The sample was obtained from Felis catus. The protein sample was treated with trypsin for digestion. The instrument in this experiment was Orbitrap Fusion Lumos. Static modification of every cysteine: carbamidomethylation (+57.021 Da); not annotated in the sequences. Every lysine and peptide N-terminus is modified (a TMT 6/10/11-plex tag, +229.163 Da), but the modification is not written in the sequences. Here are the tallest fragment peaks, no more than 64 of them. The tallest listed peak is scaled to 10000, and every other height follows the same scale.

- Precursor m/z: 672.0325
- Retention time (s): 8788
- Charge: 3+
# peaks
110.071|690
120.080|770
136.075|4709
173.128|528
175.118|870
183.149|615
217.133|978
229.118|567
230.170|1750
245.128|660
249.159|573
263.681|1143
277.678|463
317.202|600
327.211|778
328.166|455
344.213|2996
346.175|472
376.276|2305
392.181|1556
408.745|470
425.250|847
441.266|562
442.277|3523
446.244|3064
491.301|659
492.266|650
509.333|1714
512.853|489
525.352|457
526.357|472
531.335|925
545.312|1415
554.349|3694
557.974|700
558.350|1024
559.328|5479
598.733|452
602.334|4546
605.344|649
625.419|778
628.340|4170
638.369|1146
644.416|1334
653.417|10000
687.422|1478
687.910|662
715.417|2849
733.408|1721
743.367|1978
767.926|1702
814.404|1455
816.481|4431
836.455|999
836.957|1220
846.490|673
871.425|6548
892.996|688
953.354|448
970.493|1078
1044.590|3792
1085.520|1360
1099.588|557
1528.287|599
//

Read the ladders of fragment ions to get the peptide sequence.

A precursor at m/z 672.0325 with charge 3+ means a neutral mass of 2013.076 Da.

y series read C-terminus first; origin at water plus a proton (19.018):
y1 175.118: +156.100 = R
y? 442.277: +267.159 = an unassigned stretch
y? 628.340: +186.063 = a gap (could be W, or A + D, or E + G, in either order)
y? 743.367: +115.027 = D
y? 814.404: +71.037 = A
y? 871.425: +57.021 = G
y? 970.493: +99.068 = V
y? 1085.520: +115.027 = D
Step from the last y ion to MH+: 928.56 = an unassigned stretch

The b series is read from the N-terminus and starts from a proton (1.007):
b1 344.213: +343.206 = N with the terminal +229.16
b2 441.266: +97.053 = P
b3 554.349: +113.083 = L/I
b4 653.417: +99.068 = V
b5 816.481: +163.064 = Y
b7 1044.590: +228.109 = a gap (could be D + L/I, or E + V, or M + P, in either order)

b 816.481 plus y 1085.520 differs from the neutral mass plus two protons by 113.09 = L/I

From these steps alone: NPLVYLDVGAD[gap 186.063][gap 267.159]R. I and L are not distinguished.

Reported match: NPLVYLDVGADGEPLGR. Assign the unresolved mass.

186.063 Da is GE, whose residues add up to 186.064.
267.159 Da is PLG, whose residues add up to 267.158.
The peptide's calculated mass is 2013.073 Da.

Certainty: 99%
Interpreted peaks: 136.075 Imm-Y; 175.118 y1; 229.118 internal LD; 230.170 cleaved tag; 327.211 y3-H2O; 344.213 b1; 392.181 internal YLD; 425.250 y4-NH3; 441.266 b2; 442.277 y4; 526.357 a3; 554.349 b3; 625.419 a4; 628.340 y6; 653.417 b4; 743.367 y7; 814.404 y8; 816.481 b5; 871.425 y9; 970.493 y10; 1044.590 b7; 1085.520 y11